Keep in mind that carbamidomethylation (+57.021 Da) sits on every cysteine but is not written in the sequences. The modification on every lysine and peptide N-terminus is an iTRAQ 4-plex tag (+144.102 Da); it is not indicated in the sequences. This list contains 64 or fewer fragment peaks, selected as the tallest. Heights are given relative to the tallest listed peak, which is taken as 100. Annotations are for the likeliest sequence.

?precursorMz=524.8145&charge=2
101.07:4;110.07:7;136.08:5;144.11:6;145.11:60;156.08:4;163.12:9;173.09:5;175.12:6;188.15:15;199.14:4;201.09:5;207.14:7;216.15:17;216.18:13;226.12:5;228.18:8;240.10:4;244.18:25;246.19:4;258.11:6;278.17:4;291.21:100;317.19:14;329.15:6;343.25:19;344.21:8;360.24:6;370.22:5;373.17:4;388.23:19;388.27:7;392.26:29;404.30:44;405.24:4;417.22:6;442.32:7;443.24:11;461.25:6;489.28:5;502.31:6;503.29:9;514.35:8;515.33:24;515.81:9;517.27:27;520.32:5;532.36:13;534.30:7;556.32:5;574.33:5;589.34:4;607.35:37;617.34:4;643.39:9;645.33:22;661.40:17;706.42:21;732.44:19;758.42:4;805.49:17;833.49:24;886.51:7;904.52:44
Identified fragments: y1 (291.21); y2 (404.30); y3 (532.36); y4 (661.40); y5 (732.44); y6 (833.49); b1 (216.15); b2 (317.19); b3 (388.23); b4 (517.27); b5 (645.33); b6 (758.42); y3-H2O (514.35); y3-NH3 (515.33); y4-H2O (643.39); b3-H2O (370.22); a1 (188.15); a3 (360.24); a4 (489.28); a5 (617.34); precursor-H2O^2+ (515.81); internal TA (173.09); internal AE (201.09); internal EQ-H2O (240.10); internal EQ (258.11); internal AEQ (329.15); immonium Q (101.07); whole tag (145.11)
Sequence: ATAEQLK [0.99]
PTMs: only the fixed ones | Elemental formula: C40[13C]6H81N11[15N]2O14 | Monoisotopic mass: 1047.6168 Da | Precursor error: -2.2 ppm | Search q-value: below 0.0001 | Species: Mus musculus | Measured neutral mass: 1047.614 Da | Order not shown by the fragments: none

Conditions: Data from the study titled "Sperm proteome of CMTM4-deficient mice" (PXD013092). Sample origin: Mus musculus. Experimental condition: material: sperm; itraq mix: Cmtm4 knockout and wild type. The peptides result from digestion with trypsin. Measured on Q Exactive.